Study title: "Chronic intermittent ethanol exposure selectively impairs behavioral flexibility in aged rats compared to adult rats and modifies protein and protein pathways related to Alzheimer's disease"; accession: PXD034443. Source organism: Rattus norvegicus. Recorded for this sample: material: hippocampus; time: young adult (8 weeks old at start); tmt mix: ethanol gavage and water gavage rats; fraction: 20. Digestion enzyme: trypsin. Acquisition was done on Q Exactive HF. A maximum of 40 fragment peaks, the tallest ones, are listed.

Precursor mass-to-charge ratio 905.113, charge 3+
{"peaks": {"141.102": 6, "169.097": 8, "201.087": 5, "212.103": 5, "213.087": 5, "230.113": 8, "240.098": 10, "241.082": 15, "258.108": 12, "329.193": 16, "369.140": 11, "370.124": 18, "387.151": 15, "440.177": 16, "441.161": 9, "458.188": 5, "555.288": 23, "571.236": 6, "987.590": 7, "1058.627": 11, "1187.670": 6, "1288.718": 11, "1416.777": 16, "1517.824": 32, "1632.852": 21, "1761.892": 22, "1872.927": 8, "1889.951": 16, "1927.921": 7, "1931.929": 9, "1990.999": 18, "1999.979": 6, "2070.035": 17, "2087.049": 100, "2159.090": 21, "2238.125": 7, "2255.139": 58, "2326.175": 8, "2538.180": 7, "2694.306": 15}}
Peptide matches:
1. QEEAPAPTQEDTGATEAK(+304.21)PEPGR, probability 0.99
Modifications: a TMTpro tag on K18
Chemical formula: C107[13C]7H182N30[15N]2O44
Calculated monoisotopic mass: 2712.3163 Da
Share of listed intensity explained: 63%
Precursor neutral mass: 2712.317 Da
Order not shown by the fragments: Q1-E2, A6-P7, G13-A14, P19-E20, P21-R23
Peaks accounted for: 329.193 y3 +PGR, 555.288 y5 +PE, 987.590 y6 +K(+304.21), 1058.627 y7 +A, 1187.670 y8 +E, 1288.718 y9 +T, 1416.777 y11 +GA, 1517.824 y12 +T, 1632.852 y13 +D, 1761.892 y14 +E, 1889.951 y15 +Q, 1990.999 y16 +T, 2159.090 y18 +AP, 258.108 b2 +QE, 387.151 b3 +E, 458.188 b4 +A, 1872.927 y15-NH3, 2070.035 y17-H2O, 240.098 b2-H2O, 241.082 b2-NH3, 369.140 b3-H2O, 370.124 b3-NH3, 440.177 b4-H2O, 441.161 b4-NH3, 230.113 a2, 141.102 internal AP-CO, 169.097 internal AP, 201.087 internal EA, 571.236 internal PTQED